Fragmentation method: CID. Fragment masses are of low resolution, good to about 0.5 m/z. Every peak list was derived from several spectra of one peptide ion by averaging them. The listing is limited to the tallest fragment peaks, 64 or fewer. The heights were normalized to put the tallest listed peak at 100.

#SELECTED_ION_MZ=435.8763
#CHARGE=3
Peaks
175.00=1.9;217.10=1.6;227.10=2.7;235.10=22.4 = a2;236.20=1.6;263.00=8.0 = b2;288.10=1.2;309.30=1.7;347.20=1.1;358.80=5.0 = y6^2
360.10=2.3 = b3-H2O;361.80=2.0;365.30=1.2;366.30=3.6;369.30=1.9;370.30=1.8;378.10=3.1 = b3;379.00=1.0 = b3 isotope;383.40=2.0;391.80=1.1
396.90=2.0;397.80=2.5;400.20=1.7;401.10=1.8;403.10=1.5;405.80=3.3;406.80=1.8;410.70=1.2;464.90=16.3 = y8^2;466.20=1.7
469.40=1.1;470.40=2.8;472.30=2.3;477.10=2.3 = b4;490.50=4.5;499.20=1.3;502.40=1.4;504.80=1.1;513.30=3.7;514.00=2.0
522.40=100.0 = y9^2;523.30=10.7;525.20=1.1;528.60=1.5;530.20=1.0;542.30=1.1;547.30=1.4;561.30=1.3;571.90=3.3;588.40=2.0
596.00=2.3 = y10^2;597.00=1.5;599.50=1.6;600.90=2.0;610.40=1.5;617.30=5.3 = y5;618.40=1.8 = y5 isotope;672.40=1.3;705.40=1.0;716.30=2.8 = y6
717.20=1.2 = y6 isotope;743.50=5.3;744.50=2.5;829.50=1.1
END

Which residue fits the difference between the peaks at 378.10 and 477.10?
Gap: 99.00 | Match: valine (V) | Residue mass: 99.07

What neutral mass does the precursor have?
Computed: 1304.607 Da. Method: (m/z − 1.00728) × 3.

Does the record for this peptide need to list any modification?
Yes, it has oxidation on M10.

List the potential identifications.
DFDVLVDHAM(ox)K (99%)

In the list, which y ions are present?
y5, y6, y8, y9 and y10.